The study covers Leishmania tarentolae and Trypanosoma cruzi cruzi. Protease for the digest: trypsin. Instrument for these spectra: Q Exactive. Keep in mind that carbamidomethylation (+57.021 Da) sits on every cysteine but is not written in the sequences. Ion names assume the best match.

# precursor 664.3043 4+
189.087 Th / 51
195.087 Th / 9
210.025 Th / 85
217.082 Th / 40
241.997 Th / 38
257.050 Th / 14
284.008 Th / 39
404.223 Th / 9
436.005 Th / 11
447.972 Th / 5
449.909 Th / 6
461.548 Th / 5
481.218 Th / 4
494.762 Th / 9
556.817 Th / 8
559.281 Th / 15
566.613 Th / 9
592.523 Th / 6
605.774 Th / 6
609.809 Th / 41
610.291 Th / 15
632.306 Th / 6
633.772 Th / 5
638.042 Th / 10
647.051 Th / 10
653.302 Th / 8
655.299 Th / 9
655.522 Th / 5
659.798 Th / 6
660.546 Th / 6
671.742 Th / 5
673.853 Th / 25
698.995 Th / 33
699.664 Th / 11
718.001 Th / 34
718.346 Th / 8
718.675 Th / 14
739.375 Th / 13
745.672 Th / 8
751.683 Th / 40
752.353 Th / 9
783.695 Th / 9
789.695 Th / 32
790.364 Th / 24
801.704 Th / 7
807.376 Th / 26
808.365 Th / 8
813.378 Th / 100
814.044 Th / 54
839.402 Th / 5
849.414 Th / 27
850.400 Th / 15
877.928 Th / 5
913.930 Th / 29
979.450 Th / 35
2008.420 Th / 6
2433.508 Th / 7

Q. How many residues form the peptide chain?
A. It contains 24 residues.

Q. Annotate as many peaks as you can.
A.
  404.223 y4
  494.762 y9²⁺
  559.281 y10²⁺
  609.809 y11²⁺
  673.853 y12²⁺
  739.375 y13²⁺
  849.414 y15²⁺
  566.613 y15³⁺
  913.930 y16²⁺
  979.450 y17²⁺
  653.302 y17³⁺
  698.995 y18³⁺
  718.001 y19³⁺
  751.683 y20³⁺
  789.695 y21³⁺
  592.523 y21⁴⁺
  813.378 y22³⁺
  217.082 b2
  808.365 b22³⁺
  189.087 a2
  659.798 prec-H2O⁴⁺
  195.087 internal GH

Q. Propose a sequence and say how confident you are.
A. SEANTGHMEGYMKTEAERLDATGR, probability 0.99